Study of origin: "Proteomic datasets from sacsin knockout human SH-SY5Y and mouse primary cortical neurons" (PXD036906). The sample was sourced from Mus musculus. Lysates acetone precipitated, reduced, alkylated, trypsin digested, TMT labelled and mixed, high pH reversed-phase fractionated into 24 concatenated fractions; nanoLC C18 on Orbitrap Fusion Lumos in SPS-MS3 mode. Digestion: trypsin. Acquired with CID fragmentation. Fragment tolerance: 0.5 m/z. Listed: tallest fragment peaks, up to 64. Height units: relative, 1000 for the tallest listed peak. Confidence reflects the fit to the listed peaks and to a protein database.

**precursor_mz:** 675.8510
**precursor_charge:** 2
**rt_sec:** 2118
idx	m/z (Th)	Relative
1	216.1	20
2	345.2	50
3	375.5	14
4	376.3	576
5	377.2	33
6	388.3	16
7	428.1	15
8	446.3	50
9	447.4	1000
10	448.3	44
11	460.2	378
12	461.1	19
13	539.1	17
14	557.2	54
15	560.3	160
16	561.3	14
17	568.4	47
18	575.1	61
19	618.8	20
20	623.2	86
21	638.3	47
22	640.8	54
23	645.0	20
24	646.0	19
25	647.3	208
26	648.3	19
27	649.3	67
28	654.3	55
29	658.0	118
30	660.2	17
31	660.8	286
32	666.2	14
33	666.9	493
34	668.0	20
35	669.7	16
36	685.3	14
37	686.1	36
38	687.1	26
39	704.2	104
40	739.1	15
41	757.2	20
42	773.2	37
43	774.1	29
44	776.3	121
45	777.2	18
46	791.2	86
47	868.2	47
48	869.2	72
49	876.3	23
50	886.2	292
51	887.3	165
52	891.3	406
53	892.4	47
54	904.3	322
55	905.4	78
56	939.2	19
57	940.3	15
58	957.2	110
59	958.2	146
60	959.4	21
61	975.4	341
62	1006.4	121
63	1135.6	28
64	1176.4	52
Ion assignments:
y1: 376.3
y2: 447.4
y3: 560.3
y4: 647.3
y5: 776.3
y7: 1006.4
y8: 1135.6
y8²⁺: 568.4
b3: 345.2
b4: 446.3
b5: 575.1
b6: 704.2
b7: 791.2
b8: 904.3
b9: 975.4
b4-H2O: 428.1
b5-H2O: 557.2
b6-H2O: 686.1
b7-H2O: 773.2
b8-H2O: 886.2
b9-H2O: 957.2
b9-NH3: 958.2
a8: 876.3
p-H2O²⁺: 666.9
y1 13C: 377.2
y2 13C: 448.3
y3 13C: 561.3
y4 13C: 648.3
y5 13C: 777.2
b9-NH3 13C: 959.4
Best hit: NTETEESLAK[TMT6plex]
Probability: 99%
Modifications: a TMT 6/10/11-plex tag on K10
Mass error: -0.2 ppm
Intensity explained: 67%
Bond coverage: 8 of 9
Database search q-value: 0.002